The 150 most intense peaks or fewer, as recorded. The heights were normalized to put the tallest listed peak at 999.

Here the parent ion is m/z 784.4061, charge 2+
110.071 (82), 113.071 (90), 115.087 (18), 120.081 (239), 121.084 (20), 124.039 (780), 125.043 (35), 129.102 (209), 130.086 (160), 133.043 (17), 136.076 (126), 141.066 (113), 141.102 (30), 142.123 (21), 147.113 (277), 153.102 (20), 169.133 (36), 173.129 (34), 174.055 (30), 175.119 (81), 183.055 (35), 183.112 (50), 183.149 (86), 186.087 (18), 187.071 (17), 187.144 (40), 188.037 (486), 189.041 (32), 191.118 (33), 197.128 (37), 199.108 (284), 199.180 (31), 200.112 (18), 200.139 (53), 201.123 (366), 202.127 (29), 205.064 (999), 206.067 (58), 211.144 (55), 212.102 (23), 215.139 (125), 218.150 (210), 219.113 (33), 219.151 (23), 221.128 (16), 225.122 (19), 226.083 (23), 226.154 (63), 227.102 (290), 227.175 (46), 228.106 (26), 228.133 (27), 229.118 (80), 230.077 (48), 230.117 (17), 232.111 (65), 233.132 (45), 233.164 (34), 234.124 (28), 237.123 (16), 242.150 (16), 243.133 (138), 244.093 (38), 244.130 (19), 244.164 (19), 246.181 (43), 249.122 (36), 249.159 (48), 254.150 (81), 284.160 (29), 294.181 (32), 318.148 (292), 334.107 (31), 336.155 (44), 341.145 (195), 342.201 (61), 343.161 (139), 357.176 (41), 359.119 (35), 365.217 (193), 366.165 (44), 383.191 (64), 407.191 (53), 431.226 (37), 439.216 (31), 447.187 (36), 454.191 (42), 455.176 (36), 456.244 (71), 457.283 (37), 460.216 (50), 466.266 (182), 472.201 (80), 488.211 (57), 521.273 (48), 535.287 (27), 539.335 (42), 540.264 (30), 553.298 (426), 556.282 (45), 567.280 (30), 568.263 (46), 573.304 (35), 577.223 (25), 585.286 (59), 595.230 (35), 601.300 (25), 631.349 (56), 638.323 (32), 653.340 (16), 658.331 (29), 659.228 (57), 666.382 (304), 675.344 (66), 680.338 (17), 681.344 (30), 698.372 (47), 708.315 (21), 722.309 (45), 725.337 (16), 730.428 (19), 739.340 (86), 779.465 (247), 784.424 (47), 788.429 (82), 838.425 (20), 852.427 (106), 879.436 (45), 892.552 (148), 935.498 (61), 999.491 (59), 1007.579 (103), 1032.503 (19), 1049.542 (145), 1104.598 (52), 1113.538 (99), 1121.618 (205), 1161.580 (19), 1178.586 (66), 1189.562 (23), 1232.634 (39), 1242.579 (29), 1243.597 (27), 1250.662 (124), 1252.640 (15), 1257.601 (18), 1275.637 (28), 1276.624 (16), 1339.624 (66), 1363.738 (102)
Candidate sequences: {"GM(ox)LENDLLLSTFAK": "confident"}
Mods: oxidation on M2
Chemical formula: C69H114N16O23S
Measured neutral mass: 1566.798 Da
Interpreted peaks: 120.081 is imm F | 121.084 is imm F isotope | 129.102 is y(1)-H2O | 130.086 is y(1)-NH3 | 141.066 is b(2)-CH4SO | 147.113 is y(1) | 191.118 is internal FA-CO | 199.180 is internal LL-CO | 200.139 is y(2)-H2O | 201.123 is y(2)-NH3 | 202.127 is y(2)-NH3 isotope | 205.064 is b(2) | 206.067 is b(2) isotope | 215.139 is internal LE-CO | 218.150 is y(2) | 219.113 is internal FA | 219.151 is y(2) isotope | 221.128 is internal TF-CO | 225.122 is internal LE-H2O | 226.083 is internal EN-H2O | 227.175 is internal LL | 229.118 is internal DL | 230.077 is internal ND | 243.133 is internal LE | 244.093 is internal EN | 249.122 is internal TF | 254.150 is b(3)-CH4SO | 318.148 is b(3) | 336.155 is internal STF | 342.201 is internal DLL | 343.161 is internal NDL | 357.176 is internal LEN | 359.119 is internal END | 365.217 is y(3) | 383.191 is b(4)-CH4SO | 407.191 is internal STFA | 447.187 is b(4) | 456.244 is internal NDLL | 466.266 is y(4) | 472.201 is internal LEND | 535.287 is y(5)-H2O | 553.298 is y(5) | 659.228 is b(6)-NH3 | 666.382 is y(6) | 779.465 is y(7) | 838.425 is b(8)-CH4SO | 892.552 is y(8) | 1007.579 is y(9) | 1104.598 is y(10)-NH3 | 1121.618 is y(10) | 1250.662 is y(11) | 1363.738 is y(12)

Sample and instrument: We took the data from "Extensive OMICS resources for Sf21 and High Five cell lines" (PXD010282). Species listed for the study: Spodoptera frugiperda and Trichoplusia ni. The sample: strain: Sf21; material: cells; extract: tryptic peptides, high pH reversed-phase prefractionated; method: MaxQuant Andromeda peak list, HCD FTMS. Peptides were generated by digestion with trypsin. Processing: isotope clusters collapsed and converted to charge 1; other peaks left as measured.